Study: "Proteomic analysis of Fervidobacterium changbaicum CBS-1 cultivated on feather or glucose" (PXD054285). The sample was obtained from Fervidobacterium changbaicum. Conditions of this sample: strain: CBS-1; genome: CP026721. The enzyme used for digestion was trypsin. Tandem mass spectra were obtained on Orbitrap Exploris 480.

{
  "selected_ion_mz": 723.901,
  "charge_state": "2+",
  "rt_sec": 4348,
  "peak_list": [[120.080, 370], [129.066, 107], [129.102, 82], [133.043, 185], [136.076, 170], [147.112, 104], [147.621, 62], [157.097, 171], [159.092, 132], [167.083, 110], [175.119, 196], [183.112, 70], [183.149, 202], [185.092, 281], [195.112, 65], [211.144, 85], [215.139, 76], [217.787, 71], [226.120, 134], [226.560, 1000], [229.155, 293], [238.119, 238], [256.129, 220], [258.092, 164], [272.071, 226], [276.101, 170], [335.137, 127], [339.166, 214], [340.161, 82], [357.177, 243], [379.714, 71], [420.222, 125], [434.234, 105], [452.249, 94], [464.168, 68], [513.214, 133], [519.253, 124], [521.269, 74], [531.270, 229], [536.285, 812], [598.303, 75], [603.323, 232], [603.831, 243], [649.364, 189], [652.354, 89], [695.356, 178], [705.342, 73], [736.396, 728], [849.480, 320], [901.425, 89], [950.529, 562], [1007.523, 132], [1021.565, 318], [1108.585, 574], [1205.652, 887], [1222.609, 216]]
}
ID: AGIPSATISIPTRY (99%)
Modifications: none; Chemical formula: C65H107N17O20; Monoisotopic mass: 1445.7878 Da; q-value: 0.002; Neutral mass: 1445.787 Da; Order taken from the database: A1-G2, P11-Y14
Peaks accounted for: [(536.285, "y4"), (649.364, "y5"), (736.396, "y6"), (849.480, "y7"), (950.529, "y8"), (1021.565, "y9"), (1108.585, "y10"), (1205.652, "y11"), (603.323, "y11²⁺"), (129.066, "b2"), (519.253, "y4-NH3"), (157.097, "PS-CO internal"), (167.083, "PS-H2O internal"), (183.149, "IP-CO internal"), (185.092, "PS internal"), (211.144, "IP internal"), (215.139, "TI internal"), (238.119, "PSA-H2O internal"), (256.129, "PSA internal"), (357.177, "PSAT internal"), (136.076, "Imm-Y")]